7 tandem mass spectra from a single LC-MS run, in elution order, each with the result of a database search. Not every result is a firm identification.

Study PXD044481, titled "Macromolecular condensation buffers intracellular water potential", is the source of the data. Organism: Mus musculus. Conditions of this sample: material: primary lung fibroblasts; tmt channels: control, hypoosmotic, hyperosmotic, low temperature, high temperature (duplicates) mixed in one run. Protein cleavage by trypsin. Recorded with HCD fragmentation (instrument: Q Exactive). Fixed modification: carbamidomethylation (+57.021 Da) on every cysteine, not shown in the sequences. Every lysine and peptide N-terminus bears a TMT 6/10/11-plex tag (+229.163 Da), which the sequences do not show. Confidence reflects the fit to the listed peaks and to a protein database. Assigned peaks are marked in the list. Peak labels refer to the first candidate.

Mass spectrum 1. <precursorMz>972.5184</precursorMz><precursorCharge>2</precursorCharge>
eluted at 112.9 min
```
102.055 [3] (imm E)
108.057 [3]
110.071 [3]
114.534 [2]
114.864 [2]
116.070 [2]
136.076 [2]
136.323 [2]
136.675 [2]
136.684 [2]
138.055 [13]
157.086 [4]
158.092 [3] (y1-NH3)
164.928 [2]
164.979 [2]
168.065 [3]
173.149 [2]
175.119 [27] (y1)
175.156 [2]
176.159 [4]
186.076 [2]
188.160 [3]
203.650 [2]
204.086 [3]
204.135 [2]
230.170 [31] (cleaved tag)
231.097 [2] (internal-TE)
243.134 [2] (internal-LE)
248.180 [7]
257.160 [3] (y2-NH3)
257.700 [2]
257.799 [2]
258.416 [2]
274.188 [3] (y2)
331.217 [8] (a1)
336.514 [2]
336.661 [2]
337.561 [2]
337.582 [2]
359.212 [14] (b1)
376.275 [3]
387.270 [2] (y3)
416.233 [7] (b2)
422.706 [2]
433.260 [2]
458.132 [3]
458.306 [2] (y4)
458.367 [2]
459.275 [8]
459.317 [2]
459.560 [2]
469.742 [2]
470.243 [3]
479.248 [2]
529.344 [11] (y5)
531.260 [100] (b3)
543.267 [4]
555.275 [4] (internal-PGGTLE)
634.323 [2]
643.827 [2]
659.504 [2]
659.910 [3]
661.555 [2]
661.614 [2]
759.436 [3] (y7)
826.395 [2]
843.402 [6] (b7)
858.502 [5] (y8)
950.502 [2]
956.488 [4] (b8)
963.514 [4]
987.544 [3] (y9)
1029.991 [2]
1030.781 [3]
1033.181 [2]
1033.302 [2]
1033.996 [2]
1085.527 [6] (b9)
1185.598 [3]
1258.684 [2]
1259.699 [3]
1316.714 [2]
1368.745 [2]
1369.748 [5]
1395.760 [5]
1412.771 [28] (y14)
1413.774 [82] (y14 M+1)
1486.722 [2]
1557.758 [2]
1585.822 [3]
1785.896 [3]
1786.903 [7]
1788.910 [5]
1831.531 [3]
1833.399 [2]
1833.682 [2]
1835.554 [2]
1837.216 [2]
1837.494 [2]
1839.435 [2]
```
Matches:
1. EGDPGGTLEVTEAALVR at M+1 (confident, 99%)

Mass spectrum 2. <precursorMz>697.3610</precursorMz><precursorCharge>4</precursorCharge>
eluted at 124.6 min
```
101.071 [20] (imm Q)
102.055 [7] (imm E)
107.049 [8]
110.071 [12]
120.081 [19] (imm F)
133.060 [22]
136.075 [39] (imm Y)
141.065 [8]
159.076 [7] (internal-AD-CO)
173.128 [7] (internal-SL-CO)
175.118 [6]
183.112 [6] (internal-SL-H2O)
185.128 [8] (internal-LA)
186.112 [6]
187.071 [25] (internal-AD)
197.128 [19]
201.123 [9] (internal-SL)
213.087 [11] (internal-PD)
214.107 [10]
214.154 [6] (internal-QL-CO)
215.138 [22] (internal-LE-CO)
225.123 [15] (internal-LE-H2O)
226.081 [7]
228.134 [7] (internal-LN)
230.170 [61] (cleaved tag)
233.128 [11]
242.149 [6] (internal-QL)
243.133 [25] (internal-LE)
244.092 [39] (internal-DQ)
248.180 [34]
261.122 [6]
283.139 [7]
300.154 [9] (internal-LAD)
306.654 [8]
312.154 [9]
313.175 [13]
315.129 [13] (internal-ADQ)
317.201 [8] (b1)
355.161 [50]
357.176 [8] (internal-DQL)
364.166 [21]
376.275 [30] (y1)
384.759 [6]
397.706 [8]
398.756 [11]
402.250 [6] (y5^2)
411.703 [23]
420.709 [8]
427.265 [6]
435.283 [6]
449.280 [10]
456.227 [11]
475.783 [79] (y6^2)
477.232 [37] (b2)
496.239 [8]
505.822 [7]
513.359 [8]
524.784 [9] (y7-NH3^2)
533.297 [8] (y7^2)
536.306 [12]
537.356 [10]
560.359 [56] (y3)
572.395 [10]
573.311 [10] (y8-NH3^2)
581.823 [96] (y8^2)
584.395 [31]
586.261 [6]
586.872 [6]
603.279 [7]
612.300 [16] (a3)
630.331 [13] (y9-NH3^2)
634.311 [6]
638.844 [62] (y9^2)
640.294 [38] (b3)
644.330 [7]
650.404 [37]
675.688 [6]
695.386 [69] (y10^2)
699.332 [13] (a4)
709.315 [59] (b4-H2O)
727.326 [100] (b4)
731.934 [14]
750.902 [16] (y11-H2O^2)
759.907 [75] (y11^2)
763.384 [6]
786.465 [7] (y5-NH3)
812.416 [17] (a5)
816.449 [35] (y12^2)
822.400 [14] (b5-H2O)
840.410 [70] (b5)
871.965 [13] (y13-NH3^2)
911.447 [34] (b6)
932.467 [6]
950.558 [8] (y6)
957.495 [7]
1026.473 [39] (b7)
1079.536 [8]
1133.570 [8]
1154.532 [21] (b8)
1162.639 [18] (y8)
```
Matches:
1. SCYSLADQLELNPDFSRPSK at M+1 (confident, 99%)

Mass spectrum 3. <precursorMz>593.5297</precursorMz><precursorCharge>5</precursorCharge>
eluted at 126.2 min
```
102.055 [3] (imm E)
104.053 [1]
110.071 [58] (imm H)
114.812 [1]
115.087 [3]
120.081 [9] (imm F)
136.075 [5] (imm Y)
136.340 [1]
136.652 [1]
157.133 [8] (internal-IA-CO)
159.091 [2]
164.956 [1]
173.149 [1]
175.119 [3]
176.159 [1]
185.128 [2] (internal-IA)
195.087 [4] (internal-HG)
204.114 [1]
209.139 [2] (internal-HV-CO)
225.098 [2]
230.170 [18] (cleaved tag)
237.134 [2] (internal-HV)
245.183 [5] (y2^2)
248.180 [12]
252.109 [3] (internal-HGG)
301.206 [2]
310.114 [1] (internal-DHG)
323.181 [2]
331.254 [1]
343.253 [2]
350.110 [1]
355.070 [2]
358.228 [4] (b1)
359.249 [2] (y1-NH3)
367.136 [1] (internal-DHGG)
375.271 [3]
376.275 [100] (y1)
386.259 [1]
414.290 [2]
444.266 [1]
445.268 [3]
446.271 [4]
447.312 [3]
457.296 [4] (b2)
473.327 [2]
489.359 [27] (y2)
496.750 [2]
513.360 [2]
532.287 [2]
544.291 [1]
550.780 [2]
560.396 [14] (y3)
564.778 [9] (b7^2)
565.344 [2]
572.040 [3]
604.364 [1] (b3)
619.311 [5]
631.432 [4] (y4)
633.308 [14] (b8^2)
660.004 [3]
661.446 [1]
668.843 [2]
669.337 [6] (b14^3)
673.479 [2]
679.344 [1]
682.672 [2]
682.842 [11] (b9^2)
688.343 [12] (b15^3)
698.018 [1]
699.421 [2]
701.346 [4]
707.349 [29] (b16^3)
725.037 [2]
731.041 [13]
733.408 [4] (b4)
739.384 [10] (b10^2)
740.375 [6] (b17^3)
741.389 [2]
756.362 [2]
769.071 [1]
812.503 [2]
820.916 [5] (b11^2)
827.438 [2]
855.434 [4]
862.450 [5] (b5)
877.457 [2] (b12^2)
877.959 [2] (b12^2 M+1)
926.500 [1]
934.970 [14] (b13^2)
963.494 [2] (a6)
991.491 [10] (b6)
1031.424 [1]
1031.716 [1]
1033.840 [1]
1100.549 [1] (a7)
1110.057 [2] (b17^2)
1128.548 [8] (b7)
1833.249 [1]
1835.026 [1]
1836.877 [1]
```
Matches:
1. QVFEEEHHVLYLDHGGVIAAIK at M+1 (confident, 99%)

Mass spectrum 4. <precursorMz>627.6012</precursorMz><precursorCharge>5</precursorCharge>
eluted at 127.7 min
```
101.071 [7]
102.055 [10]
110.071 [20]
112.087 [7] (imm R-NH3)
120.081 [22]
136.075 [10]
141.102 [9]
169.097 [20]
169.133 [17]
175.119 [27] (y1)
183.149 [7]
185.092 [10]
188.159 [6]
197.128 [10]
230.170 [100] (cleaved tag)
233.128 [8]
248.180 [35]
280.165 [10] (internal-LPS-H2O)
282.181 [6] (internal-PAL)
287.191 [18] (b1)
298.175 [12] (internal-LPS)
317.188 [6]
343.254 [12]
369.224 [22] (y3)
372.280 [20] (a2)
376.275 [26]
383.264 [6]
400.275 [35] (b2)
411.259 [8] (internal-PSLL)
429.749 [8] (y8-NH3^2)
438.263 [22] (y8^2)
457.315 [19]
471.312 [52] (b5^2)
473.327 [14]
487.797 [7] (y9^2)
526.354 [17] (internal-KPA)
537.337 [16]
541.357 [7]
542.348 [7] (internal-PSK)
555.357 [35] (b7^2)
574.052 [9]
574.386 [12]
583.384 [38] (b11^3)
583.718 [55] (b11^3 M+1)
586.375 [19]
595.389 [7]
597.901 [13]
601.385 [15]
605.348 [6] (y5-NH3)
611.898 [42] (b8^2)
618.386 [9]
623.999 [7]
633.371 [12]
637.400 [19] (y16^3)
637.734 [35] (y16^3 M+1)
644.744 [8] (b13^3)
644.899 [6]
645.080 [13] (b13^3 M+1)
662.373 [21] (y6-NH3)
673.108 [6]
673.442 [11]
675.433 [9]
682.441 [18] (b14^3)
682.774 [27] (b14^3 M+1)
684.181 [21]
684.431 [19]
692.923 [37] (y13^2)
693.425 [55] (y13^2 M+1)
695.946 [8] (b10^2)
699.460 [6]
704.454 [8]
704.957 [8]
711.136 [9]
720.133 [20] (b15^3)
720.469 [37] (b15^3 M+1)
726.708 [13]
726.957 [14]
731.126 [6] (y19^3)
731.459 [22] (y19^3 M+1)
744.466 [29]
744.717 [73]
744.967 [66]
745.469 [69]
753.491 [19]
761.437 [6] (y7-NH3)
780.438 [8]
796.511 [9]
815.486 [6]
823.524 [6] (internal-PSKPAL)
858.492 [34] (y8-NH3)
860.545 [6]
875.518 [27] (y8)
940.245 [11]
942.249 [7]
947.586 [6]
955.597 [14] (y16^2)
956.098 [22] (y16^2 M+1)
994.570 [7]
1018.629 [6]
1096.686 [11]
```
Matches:
1. GLPSKPALPAKPSLLVPVGPRPPR at M+2 (confident, 99%)

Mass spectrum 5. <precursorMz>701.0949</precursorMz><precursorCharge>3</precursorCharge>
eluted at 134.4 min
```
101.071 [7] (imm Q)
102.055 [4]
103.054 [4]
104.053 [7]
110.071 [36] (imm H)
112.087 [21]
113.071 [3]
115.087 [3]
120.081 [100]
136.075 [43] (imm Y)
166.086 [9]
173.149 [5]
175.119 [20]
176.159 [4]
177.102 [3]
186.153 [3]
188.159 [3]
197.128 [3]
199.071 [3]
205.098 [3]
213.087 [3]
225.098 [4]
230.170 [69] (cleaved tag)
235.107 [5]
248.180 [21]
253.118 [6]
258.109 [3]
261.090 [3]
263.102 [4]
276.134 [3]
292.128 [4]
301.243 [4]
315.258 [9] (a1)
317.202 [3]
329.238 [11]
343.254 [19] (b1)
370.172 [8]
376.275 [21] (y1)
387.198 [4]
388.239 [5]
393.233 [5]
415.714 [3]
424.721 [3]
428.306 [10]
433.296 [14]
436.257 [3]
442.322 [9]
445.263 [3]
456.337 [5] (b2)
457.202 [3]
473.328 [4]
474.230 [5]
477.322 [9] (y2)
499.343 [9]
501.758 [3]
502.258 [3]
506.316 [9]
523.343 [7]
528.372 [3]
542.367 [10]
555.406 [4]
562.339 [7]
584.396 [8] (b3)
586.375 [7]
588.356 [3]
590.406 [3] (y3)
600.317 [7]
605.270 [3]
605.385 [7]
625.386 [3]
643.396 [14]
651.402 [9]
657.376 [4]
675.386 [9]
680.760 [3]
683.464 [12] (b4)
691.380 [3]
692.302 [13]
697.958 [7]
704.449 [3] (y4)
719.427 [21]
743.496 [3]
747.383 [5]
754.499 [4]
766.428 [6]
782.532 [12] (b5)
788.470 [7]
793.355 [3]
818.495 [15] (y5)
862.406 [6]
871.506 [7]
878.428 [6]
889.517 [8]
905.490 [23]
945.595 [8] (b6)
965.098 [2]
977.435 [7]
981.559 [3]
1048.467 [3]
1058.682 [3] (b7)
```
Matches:
1. LLQVVYLHSNNITK at M+1 (fairly confident, 90%)

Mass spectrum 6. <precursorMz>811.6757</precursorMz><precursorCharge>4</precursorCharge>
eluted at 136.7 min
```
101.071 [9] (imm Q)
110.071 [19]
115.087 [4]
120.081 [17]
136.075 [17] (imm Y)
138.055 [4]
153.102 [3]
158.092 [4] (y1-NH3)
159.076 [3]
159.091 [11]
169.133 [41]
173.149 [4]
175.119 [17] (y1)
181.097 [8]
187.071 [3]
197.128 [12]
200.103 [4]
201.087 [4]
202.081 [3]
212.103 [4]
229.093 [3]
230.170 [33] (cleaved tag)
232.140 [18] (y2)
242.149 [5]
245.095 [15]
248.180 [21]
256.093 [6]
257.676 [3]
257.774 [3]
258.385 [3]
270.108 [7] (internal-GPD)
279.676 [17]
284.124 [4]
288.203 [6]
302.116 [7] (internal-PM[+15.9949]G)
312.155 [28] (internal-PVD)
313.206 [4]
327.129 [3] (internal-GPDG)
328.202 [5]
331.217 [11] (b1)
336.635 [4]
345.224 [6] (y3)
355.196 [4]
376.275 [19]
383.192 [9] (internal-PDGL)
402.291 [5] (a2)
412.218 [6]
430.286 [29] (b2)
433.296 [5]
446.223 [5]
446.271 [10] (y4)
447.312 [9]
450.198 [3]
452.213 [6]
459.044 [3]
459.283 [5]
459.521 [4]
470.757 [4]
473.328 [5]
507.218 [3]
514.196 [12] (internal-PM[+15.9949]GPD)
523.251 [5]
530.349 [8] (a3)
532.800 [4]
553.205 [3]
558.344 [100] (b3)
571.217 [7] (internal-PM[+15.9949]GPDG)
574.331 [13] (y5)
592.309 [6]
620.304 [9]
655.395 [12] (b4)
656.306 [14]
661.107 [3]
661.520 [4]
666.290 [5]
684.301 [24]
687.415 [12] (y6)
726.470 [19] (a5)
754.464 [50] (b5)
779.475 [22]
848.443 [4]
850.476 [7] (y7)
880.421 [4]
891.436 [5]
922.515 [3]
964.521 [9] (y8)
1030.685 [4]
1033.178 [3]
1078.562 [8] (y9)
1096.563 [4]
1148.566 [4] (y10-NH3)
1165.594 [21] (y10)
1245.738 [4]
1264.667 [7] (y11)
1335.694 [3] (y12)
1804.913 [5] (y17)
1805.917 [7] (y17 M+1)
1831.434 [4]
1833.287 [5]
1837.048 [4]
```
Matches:
1. TVQPVPM[+15.9949]GPDGLPVDASAVSNNYIQTLGR at M+2 (leaning, 80%)
2. TVQPVP[+15.9949]MGPDGLPVDASAVSNNYIQTLGR at M+2 (doubtful, 10%)
3. TVQPVPMGP[+15.9949]DGLPVDASAVSNNYIQTLGR at M+2 (doubtful, 5%)

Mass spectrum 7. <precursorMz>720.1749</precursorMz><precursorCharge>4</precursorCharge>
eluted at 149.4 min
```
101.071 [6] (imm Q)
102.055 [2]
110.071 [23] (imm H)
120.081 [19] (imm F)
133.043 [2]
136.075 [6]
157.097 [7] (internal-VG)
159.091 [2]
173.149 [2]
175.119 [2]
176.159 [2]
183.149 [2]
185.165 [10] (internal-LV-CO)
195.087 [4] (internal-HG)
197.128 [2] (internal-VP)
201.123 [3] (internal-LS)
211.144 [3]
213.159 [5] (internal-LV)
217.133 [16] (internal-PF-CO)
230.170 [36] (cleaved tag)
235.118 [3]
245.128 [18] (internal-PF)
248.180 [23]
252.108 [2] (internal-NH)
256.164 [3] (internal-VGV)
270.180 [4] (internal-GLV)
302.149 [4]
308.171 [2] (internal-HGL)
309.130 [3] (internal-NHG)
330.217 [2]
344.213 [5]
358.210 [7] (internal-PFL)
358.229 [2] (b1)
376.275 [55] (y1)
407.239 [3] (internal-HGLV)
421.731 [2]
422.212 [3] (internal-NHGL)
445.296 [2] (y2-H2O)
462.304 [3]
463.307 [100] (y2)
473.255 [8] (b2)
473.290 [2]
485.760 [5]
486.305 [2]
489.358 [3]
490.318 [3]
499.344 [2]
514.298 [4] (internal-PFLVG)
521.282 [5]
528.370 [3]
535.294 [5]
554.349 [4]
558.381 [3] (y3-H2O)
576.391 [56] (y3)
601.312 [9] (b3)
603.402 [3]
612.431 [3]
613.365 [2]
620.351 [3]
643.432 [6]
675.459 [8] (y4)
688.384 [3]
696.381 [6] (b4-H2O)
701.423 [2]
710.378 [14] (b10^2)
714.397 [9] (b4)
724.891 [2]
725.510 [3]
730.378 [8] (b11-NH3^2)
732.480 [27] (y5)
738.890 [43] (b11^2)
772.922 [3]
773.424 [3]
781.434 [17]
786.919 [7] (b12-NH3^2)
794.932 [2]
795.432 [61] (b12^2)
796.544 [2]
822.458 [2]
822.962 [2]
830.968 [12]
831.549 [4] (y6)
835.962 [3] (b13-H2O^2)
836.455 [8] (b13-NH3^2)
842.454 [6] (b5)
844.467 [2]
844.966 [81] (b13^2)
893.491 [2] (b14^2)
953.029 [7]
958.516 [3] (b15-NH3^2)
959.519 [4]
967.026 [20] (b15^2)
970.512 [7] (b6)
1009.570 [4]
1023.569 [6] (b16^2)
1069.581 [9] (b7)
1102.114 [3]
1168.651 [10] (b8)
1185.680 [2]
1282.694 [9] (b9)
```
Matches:
1. QDQIQQVVNHGLVPFLVGVLSK at M+1 (confident, 99%)